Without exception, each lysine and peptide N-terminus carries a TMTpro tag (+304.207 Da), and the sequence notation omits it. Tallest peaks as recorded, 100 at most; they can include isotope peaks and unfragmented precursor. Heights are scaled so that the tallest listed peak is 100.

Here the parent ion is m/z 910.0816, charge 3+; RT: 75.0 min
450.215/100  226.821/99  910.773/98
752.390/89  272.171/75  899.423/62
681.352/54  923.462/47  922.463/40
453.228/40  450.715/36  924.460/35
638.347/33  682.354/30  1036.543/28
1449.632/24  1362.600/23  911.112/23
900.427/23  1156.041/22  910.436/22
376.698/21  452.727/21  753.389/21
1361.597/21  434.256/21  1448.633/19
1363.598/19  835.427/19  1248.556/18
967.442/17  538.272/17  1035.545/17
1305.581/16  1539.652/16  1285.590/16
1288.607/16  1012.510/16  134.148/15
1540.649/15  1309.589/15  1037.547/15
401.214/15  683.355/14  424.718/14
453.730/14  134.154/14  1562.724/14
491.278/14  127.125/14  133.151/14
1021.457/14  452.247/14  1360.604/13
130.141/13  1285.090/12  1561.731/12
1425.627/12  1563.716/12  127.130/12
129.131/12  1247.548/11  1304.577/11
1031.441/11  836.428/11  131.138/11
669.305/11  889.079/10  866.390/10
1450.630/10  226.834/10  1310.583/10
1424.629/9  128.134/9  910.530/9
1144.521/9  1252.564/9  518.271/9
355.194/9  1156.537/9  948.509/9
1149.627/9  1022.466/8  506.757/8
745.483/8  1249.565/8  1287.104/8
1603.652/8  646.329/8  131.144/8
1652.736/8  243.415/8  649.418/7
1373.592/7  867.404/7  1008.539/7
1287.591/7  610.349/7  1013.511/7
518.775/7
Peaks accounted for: b(4) at 752.390 | y(2) at 272.171 | b(5) at 899.423 | b(3) at 638.347 | b(5) M+1 at 900.427 | b(4) M+1 at 753.389 | b(1) at 434.256 | b(5)-CH4SO at 835.427 | y(8)-CH4SO at 967.442 | y(4) at 538.272 | y(14)-CH4SO at 1539.652 | b(6) at 1012.510 | reporter ion at 134.148 | y(14)-CH4SO M+1 at 1540.649 | y(12)-CH4SO at 1309.589 | y(3) at 401.214 | reporter ion at 134.154 | b(2) at 491.278 | reporter ion at 127.125 | reporter ion at 133.151 | reporter ion at 130.141 | y(13)-CH4SO M+1 at 1425.627 | reporter ion at 127.130 | reporter ion at 129.131 | y(8) at 1031.441 | b(5)-CH4SO M+1 at 836.428 | reporter ion at 131.138 | y(5) at 669.305 | y(7)-CH4SO at 866.390 | y(12)-CH4SO M+1 at 1310.583 | y(13)-CH4SO at 1424.629 | reporter ion at 128.134 | y(9) at 1144.521 | y(11)-CH4SO at 1252.564 | b(6)-CH4SO at 948.509 | y(14) at 1603.652 | reporter ion at 131.144 | y(15)-CH4SO at 1652.736 | y(12) at 1373.592 | a(3) at 610.349 | b(6) M+1 at 1013.511
Potential peptides:
  EGFNM[Oxidation]ILDDGGDLTNM[Oxidation]MHEPR [very likely, 90%]
  EGFNM[Oxidation]ILDDGGDLTNMM[Oxidation]HEPR [long shot, 10%]
Positional isomers that this scan does not fully resolve.
Monoisotopic mass: 2727.2263 Da
Precursor mass error: -1.2 ppm
Intensity explained: 37%
Bonds covered: 14 of 20
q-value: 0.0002
Stretches of unproven order: G10-D12, T14-M16, P20-R21

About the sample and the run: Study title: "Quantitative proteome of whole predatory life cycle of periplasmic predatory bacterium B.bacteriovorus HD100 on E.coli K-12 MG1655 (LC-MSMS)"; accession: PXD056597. Sample source (organism): Bdellovibrio bacteriovorus HD100. Conditions of this sample: strain: HD100 and K-12 MG1655; material: cell pellet; genotype: wild type; medium: Ca/HEPES buffer. Digested with trypsin. MS instrument: Orbitrap Fusion Lumos.